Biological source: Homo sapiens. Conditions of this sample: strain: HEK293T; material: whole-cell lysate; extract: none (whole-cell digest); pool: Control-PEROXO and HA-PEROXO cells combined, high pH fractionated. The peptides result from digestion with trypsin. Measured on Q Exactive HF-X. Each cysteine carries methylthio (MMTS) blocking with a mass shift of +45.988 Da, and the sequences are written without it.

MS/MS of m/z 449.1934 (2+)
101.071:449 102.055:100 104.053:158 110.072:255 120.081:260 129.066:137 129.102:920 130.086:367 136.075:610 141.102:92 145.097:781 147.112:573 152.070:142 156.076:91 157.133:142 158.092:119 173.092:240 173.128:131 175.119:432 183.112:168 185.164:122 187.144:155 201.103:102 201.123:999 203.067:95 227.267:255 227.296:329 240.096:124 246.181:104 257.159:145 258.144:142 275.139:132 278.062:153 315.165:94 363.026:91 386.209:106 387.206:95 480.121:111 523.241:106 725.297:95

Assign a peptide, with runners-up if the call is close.
TASDCGAVK
Chance of being right: 98%

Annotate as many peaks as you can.
147.112 [y1]; 246.181 [y2]; 523.241 [y5]; 725.297 [y7]; 173.092 [b2]; 129.102 [y1-H2O]; 130.086 [y1-NH3]; 145.097 [a2]; 278.062 [internal CGA]

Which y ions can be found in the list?
y1, y2, y5 and y7.

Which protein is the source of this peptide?
Prosaposin (PSAP, P07602), residues 38 to 46.

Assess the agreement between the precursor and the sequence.
m/z (calc) = 449.1939; error = -1.0 ppm.

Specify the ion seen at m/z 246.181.
The annotation at m/z 246.181 is y2, which stands for the last 2 residues (VK), charge 1+.